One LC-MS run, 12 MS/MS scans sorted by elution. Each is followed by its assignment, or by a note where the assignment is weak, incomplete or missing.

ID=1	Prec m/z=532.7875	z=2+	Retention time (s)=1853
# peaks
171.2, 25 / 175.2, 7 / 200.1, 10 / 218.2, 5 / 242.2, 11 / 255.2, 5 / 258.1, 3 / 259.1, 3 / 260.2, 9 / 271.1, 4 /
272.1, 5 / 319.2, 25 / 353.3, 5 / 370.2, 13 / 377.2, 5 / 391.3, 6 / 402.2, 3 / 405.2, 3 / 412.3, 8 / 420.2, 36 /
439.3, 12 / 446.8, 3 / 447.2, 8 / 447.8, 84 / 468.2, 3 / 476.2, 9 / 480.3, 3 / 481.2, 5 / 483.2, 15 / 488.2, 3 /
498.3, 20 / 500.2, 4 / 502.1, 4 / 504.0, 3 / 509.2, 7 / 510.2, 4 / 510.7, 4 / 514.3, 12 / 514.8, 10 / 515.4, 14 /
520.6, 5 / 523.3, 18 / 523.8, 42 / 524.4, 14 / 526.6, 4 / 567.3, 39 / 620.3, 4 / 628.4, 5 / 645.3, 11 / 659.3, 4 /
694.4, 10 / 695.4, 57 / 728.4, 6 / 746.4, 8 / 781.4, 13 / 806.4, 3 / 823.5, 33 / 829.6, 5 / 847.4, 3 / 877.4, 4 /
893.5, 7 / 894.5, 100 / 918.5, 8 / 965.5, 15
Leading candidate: VAAQQFTTAK - 99%
Formula: C47H77N13O15
Calculated mass: 1063.5662 Da
Error: -5.4 ppm
Share of listed intensity explained: 72%
From protein: glutamate-1-semialdehyde 2,1-aminomutase (AB1Y20_012004, A0AB34IPD1)
Precursor neutral mass: 1063.560 Da
Peak identities: 171.2 b2, 200.1 y2-18, 218.2 y2, 242.2 b3, 319.2 y3, 353.3 b4-17, 370.2 b4, 402.2 y4-18, 412.3 y7^2, 420.2 y4, 447.8 y8^2, 480.3 b5-18, 481.2 b5-17, 483.2 y9^2, 498.3 b5, 523.8 parent-18^2, 567.3 y5, 628.4 b6-17, 645.3 b6, 695.4 y6, 728.4 b7-18, 746.4 b7, 806.4 y7-17, 823.5 y7, 847.4 b8, 877.4 y8-17, 894.5 y8, 918.5 b9, 965.5 y9

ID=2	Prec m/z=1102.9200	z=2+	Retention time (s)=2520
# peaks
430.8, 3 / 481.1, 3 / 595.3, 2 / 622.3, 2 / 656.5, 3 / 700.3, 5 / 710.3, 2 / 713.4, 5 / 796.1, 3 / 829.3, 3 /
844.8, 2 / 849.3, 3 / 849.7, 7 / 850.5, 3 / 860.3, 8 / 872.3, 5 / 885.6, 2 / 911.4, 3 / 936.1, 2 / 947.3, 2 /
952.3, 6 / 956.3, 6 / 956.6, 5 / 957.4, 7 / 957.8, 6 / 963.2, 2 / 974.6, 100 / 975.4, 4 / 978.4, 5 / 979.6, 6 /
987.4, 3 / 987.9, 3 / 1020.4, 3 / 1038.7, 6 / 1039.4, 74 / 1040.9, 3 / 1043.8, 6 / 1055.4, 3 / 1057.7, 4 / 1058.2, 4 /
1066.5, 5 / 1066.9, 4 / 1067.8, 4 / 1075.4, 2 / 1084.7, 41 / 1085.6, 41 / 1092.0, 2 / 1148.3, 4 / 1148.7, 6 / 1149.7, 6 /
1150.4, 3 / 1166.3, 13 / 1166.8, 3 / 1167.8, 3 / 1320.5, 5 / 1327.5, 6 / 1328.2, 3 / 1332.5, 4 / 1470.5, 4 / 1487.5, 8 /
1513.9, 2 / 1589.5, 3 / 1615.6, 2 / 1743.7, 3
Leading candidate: ETAC[Carbamidomethyl]QQC[Carbamidomethyl]C[Carbamidomethyl]QPGGDC[Carbamidomethyl]STAFK - 99%
Formula: C85H133N27O34S4
Calculated mass: 2203.8391 Da
Error: -6.2 ppm
Share of listed intensity explained: 29%
From protein: Uncharacterized protein (AB1Y20_020876, A0AB34JWJ4)
Precursor neutral mass: 2203.825 Da
Peak identities: 700.3 b6-18, 713.4 y6, 860.3 b7-18, 872.3 y15^2, 987.9 y17^2, 1020.4 b8-18, 1039.4 y10, 1150.4 y11-17, 1166.3 b9, 1320.5 b11, 1327.5 y12, 1470.5 y13-17, 1487.5 y13, 1615.6 y14, 1743.7 y15

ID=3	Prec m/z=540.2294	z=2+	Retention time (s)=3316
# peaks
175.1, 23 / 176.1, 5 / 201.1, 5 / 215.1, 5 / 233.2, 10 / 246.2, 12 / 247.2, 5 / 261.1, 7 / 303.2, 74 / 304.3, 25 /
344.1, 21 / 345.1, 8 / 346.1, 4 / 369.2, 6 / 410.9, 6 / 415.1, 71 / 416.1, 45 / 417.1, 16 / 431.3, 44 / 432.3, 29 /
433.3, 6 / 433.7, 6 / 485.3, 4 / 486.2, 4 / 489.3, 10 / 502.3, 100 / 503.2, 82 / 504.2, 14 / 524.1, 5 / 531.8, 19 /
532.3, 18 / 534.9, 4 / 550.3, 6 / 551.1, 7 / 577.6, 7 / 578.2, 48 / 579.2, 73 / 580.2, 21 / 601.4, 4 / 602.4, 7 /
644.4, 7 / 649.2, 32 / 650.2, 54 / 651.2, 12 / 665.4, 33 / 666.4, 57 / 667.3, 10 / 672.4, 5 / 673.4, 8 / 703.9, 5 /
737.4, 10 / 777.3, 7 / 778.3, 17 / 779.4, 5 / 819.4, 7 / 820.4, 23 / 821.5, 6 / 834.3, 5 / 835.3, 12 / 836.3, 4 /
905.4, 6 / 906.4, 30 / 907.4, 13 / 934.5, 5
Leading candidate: C[Pyro-carbamidomethyl]AEAYAQGAR - 75% or something unlisted - 25%
Precursor neutral mass: 1078.444 Da
Peak identities: 175.1 y1, 215.1 b2, 246.2 y2, 303.2 y3, 344.1 b3, 415.1 b4, 431.3 y4, 485.3 y5-17, 502.3 y5, 578.2 b5, 649.2 b6, 665.4 y6, 777.3 b7, 834.3 b8, 905.4 b9

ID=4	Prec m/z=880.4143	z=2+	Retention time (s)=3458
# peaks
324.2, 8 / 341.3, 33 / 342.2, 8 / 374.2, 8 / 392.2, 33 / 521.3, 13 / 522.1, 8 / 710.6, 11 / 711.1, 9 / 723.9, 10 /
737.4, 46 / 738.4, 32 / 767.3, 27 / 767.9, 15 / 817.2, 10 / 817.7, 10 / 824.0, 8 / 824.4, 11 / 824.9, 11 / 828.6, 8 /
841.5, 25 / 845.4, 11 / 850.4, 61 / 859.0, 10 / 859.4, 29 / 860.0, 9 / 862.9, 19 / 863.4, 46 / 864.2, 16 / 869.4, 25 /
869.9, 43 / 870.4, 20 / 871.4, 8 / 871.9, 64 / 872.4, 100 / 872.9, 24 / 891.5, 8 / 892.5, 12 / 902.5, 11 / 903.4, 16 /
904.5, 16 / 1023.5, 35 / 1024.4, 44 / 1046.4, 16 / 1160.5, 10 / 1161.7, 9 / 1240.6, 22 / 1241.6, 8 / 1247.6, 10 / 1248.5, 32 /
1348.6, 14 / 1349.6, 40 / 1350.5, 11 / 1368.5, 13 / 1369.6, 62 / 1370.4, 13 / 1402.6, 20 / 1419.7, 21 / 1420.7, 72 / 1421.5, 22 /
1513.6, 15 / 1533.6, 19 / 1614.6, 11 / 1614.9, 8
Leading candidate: NLIATSDSGSSAIESGTK with a sodium ion in place of a proton (+21.982 Da) (unlocalised) - 90%
From protein: Uncharacterized protein (AB1Y20_017967, A0AB34JM48)
Precursor neutral mass: 1758.814 Da
Peak identities: 324.2 b3-17, 341.3 b3, 374.2 y4-18, 392.2 y4, 521.3 y5, 710.6 y15^2, 737.4 b7, 767.3 y16^2, 824.4 b8, 863.4 b9-18, 864.2 b9-18 M+1, 1023.5 y11, 1160.5 y12, 1161.7 y12 M+1, 1247.6 y13, 1348.6 y14, 1402.6 y15-17, 1419.7 y15

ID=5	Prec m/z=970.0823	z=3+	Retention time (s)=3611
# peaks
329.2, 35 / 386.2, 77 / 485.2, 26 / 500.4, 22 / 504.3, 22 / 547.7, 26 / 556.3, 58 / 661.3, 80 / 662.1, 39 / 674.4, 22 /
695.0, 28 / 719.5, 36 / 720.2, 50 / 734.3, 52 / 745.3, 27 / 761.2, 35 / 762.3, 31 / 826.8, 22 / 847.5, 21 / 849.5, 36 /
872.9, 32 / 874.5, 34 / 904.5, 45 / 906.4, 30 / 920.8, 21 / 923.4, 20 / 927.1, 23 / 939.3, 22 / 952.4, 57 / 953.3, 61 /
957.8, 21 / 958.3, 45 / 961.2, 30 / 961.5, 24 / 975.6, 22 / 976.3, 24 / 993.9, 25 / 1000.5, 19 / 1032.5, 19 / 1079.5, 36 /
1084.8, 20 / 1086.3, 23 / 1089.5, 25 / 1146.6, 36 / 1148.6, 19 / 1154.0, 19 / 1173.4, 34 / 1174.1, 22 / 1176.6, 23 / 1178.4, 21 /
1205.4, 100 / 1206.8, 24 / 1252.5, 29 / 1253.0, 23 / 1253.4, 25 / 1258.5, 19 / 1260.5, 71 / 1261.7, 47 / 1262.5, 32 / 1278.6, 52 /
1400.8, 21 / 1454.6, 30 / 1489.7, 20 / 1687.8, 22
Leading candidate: EFGNDGMSHGGATNNSAGGGNAGQYGLGPGR with an M+1 precursor - 98%
Formula: C117H175N41O45S
Calculated mass: 2906.2386 Da
Share of listed intensity explained: 36%
From protein: Serine/threonine-protein phosphatase 1 regulatory subunit 10 (AB1Y20_008818, A0AB34IUY0)
Precursor neutral mass: 2907.225 Da (M+1 peak)
Peak identities: 329.2 y3, 386.2 y4, 556.3 y6, 719.5 y7, 745.3 b15^2, 847.5 y8, 874.5 y19^2, 904.5 y9, 927.1 y30^3, 975.6 y10, 993.9 b22-17^2 or b22-18^2, 1032.5 b10, 1089.5 b11, 1146.6 y12, 1173.4 y26^2, 1176.6 b25^2, 1205.4 b26^2, 1252.5 b27-18^2, 1260.5 y14, 1489.7 b15

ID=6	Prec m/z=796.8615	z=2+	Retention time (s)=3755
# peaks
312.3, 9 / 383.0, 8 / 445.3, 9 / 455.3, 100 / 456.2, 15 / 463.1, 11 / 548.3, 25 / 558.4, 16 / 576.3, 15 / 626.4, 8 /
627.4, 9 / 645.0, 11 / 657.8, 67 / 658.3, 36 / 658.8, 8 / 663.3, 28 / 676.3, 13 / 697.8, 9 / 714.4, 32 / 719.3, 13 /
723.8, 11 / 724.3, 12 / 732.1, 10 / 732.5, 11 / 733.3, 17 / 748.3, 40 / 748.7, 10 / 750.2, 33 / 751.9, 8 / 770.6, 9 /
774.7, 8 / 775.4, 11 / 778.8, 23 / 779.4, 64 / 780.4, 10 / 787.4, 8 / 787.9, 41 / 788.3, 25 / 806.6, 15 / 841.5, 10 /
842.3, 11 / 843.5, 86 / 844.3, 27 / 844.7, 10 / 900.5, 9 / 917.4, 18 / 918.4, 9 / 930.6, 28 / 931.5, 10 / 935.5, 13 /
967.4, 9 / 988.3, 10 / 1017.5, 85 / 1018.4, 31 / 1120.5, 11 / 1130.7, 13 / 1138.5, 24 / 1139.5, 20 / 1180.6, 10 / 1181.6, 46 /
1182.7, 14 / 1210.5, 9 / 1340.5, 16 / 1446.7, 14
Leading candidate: TMDDISSPYQPGGPK - 90%
Formula: C68H105N17O25S
Calculated mass: 1591.7188 Da
Error: -6.5 ppm
Share of listed intensity explained: 44%
From protein: Uncharacterized protein (AB1Y20_013387, A0AB34IGJ4)
Precursor neutral mass: 1591.708 Da
Peak identities: 455.3 y5, 456.2 y5 M+1, 463.1 b4, 548.3 a5, 576.3 b5, 663.3 b6, 750.2 b7, 787.9 parent-18^2, 843.5 y8, 930.6 y9, 931.5 y9 M+1, 1017.5 y10, 1018.4 y10 M+1, 1120.5 b10-18, 1130.7 y11, 1138.5 b10, 1139.5 b10 M+1, 1446.7 b14

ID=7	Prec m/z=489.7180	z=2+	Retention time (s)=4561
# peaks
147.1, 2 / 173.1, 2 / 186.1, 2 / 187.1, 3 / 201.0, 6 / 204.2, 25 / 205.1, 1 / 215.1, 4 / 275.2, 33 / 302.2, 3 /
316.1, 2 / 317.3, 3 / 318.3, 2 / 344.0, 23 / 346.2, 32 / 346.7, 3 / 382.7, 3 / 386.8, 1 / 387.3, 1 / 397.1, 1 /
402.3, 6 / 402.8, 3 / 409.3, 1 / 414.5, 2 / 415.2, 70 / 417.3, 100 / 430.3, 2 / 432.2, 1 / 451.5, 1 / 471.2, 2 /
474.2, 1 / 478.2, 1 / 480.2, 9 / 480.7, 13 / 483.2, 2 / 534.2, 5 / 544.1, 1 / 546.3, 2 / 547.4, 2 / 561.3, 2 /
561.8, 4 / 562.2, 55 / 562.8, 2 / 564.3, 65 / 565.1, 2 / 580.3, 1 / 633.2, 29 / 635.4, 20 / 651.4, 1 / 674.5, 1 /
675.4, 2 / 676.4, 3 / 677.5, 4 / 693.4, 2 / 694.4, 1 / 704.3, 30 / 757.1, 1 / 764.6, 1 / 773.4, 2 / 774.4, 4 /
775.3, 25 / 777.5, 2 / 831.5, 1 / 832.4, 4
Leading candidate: C[Pyro-carbamidomethyl]AEAFAAAGK - 75% or something unlisted - 25%
Precursor neutral mass: 977.421 Da
Peak identities: 186.1 y2-18, 204.2 y2, 215.1 b2, 275.2 y3, 316.1 a3, 344.0 b3, 346.2 y4, 382.7 y8^2, 415.2 b4, 417.3 y5, 480.7 parent-18^2, 562.2 b5, 564.3 y6, 633.2 b6, 635.4 y7, 676.4 a7, 704.3 b7, 775.3 b8, 832.4 b9

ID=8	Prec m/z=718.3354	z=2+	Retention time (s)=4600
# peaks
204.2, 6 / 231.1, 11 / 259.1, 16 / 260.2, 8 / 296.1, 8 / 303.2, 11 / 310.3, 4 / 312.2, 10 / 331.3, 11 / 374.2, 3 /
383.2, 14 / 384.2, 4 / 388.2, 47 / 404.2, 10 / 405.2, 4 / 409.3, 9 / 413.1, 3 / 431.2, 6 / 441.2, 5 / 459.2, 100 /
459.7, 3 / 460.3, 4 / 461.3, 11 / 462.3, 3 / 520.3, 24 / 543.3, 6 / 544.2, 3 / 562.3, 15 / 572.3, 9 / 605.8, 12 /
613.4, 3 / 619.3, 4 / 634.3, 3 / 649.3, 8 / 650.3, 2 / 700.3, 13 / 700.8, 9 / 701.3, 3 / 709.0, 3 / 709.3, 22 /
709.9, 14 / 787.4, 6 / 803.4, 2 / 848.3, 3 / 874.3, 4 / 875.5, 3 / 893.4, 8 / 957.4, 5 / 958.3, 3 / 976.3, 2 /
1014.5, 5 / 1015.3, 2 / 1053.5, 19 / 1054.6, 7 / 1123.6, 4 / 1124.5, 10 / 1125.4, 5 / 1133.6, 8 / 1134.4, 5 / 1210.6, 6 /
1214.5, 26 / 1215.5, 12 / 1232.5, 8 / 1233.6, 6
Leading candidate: [Formyl]-GLLAC[Carbamidomethyl]DESTGTVGK - 85% or something unlisted - 15%
Formula: C58H98N16O24S
Calculated mass: 1434.6661 Da
Error: -6.8 ppm
Share of listed intensity explained: 43%
From protein: Fructose-bisphosphate aldolase (AB1Y20_009812, A0AB34K5M0)
Precursor neutral mass: 1434.656 Da
Peak identities: 204.2 y2, 303.2 y3, 312.2 b3, 383.2 b4, 384.2 b4 M+1, 404.2 y4, 405.2 y4 M+1, 461.3 y5, 462.3 y5 M+1, 543.3 b5, 562.3 y6, 619.3 y12^2, 649.3 y7, 650.3 y7 M+1, 709.3 parent-18^2, 787.4 b7, 874.3 b8, 893.4 y9, 957.4 b9-18, 958.3 b9-18 M+1, 1014.5 b10-18, 1015.3 b10-18 M+1, 1053.5 y10, 1054.6 y10 M+1, 1124.5 y11, 1125.4 y11 M+1, 1133.6 b11, 1134.4 b11 M+1, 1214.5 b12-18, 1215.5 b12-18 M+1, 1232.5 b12, 1233.6 b12 M+1

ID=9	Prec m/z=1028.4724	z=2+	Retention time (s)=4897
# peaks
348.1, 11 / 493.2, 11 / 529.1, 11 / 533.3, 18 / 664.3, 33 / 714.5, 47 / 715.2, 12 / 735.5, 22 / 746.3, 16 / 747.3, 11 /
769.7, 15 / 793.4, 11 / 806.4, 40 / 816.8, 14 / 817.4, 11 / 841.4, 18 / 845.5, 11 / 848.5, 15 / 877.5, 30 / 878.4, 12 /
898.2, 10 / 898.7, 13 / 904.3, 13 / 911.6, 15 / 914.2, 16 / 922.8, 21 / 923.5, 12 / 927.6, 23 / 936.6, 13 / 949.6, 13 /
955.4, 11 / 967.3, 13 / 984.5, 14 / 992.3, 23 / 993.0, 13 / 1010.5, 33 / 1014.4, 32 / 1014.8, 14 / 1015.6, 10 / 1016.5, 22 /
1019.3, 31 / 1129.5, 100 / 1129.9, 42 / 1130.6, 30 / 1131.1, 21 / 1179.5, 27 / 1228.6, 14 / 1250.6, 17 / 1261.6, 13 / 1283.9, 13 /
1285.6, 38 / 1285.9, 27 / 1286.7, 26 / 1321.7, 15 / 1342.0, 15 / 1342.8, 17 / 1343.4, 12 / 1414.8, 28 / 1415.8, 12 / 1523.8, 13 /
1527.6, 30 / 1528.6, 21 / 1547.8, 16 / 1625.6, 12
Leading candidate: FLYSMEGVN[Deamidated]HAAAMTGEVK - 95%
Formula: C90H138N22O29S2
Calculated mass: 2054.9441 Da
Error: -6.8 ppm
Share of listed intensity explained: 43%
From protein: Ribulose bisphosphate carboxylase large chain (rbcL, Q9GFX2)
Precursor neutral mass: 2054.930 Da
Peak identities: 493.2 b4-18, 533.3 y5, 664.3 y6, 735.5 y7, 806.4 y8, 816.8 y16^2, 877.5 y9, 878.4 y9 M+1, 898.7 y17^2, 927.6 b8, 955.4 b18^2 or y18^2, 1014.4 y10, 1019.3 parent-18^2, 1129.5 y11, 1179.5 b10, 1228.6 y12, 1250.6 b11, 1285.6 y13, 1321.7 b12, 1414.8 y14, 1415.8 y14 M+1, 1523.8 b14

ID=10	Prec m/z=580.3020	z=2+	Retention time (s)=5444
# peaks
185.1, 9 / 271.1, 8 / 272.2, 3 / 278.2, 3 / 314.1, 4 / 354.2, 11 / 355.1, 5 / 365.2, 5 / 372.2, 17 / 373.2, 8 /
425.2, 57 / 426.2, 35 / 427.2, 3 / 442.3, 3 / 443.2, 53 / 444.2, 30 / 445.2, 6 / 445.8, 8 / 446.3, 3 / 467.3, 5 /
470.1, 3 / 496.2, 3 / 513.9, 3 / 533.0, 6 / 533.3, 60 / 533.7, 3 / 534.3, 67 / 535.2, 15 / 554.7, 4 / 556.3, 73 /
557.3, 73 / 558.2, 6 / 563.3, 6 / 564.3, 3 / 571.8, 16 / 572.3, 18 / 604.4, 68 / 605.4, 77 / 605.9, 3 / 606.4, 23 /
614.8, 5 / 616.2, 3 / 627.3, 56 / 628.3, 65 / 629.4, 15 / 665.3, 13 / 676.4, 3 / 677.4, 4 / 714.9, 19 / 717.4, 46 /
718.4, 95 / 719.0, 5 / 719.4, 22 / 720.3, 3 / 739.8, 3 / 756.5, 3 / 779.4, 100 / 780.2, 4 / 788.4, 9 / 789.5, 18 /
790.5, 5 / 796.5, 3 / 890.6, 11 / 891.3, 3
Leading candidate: [Formyl]-EITALAPASMK - 90%
Formula: C50H86N12O17S
Calculated mass: 1158.5955 Da
Error: -5.2 ppm
Share of listed intensity explained: 35%
Precursor neutral mass: 1158.589 Da
Peak identities: 271.1 b2, 278.2 y2, 354.2 b3-18, 365.2 y3, 372.2 b3, 425.2 b4-18, 443.2 b4, 533.3 y5, 556.3 b5, 604.4 y6, 627.3 b6, 717.4 y7, 788.4 y8

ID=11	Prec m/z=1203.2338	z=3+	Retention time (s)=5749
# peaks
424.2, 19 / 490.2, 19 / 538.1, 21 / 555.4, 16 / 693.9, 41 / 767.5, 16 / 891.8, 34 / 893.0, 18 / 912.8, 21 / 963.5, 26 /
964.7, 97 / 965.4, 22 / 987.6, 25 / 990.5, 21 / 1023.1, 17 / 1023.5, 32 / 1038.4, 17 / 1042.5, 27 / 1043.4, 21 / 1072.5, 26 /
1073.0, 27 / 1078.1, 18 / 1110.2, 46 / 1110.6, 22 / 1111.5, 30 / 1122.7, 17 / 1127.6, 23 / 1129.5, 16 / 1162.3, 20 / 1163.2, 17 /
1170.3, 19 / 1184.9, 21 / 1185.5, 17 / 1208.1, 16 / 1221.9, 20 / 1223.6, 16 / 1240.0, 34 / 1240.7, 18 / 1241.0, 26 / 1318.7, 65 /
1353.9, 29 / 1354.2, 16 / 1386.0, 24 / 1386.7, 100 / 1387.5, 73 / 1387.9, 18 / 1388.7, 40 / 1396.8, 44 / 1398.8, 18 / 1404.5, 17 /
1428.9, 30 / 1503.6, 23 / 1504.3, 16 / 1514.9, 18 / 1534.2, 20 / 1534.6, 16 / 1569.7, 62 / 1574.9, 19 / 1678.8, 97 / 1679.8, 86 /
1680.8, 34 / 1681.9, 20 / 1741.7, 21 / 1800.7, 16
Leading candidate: IGANLMAQTAGVSTM[Oxidation]PWN[Deamidated]GDGMTATLDKDGNVPQK with an M+1 precursor - 55% or IGANLMAQTAGVSTM[Oxidation]PWNGDGMTATLDKDGNVPQK with an M+2 precursor - 30% or something unlisted - 15%
Deamidation and a 13C precursor both add about 1 Da.
From protein: Acetyl-CoA carboxylase (AB1Y20_014521, A0AB34IBJ9)
Precursor neutral mass: 3606.680 Da (M+1 peak)
Peak identities (best match): 693.9 y13^2, 1073.0 y20^2, 1110.6 b12-17, 1111.5 b22^2, 1122.7 y32^3, 1127.6 b12, 1240.7 y23^2, 1318.7 y25^2, 1354.2 y26^2, 1386.7 y13, 1387.5 y13 M+1, 1404.5 y27^2, 1504.3 y29^2, 1569.7 y30^2, 1574.9 y15

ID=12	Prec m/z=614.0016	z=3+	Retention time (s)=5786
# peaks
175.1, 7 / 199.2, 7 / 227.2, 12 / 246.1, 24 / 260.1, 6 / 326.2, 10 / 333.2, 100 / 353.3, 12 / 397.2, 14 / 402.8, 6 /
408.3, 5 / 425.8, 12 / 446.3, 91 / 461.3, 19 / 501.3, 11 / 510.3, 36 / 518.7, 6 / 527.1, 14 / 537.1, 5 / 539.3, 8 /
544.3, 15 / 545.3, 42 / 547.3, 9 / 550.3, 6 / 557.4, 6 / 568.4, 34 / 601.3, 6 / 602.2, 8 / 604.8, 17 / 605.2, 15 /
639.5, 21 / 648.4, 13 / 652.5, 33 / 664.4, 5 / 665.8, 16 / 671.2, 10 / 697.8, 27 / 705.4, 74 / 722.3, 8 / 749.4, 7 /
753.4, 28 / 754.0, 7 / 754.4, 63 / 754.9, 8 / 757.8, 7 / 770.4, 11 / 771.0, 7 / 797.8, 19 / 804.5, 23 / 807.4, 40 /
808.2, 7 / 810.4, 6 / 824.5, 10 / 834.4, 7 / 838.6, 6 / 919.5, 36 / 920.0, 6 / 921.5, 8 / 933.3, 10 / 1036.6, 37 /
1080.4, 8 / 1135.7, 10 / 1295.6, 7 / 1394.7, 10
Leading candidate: IIVAIENPADVC[Carbamidomethyl]VISAR - 99%
Formula: C80H138N22O25S
Calculated mass: 1838.9924 Da
Error: -5.1 ppm
Share of listed intensity explained: 79%
From protein: Small ribosomal subunit protein uS2 (AB1Y20_013968, A0AB34IFM7)
Precursor neutral mass: 1838.983 Da
Peak identities: 175.1 y1, 199.2 a2, 227.2 b2, 246.1 y2, 326.2 b3, 333.2 y3, 353.3 y6^2, 397.2 b4, 402.8 y7^2, 425.8 b8^2, 446.3 y4, 461.3 b9^2, 510.3 b5, 518.7 b10^2, 544.3 y10^2, 545.3 y5, 568.4 b11^2, 601.3 y11^2, 639.5 b6 or b12-18^2, 648.4 b12^2, 665.8 y12^2, 697.8 b13^2, 705.4 y6, 722.3 y13^2, 753.4 b7, 754.4 b14^2, 757.8 y14^2, 797.8 b15^2, 804.5 y7, 807.4 y15^2, 824.5 b16-18^2, 919.5 y8, 921.5 b9, 1036.6 b10, 1135.7 b11, 1295.6 b12, 1394.7 b13

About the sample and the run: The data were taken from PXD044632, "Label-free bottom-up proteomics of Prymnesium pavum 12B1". Species: Prymnesium parvum. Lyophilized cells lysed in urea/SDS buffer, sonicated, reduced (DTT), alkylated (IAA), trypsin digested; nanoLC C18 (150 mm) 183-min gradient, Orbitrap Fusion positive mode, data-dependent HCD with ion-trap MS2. Sample details: strain: 12B1; material: lyophilized cell pellet; extract: tryptic peptides (urea/SDS lysate). For digestion, trypsin was used. For these measurements the instrument was Orbitrap Fusion and fragmentation was done by CID. The fragment scans are low resolution (about ±0.5 m/z).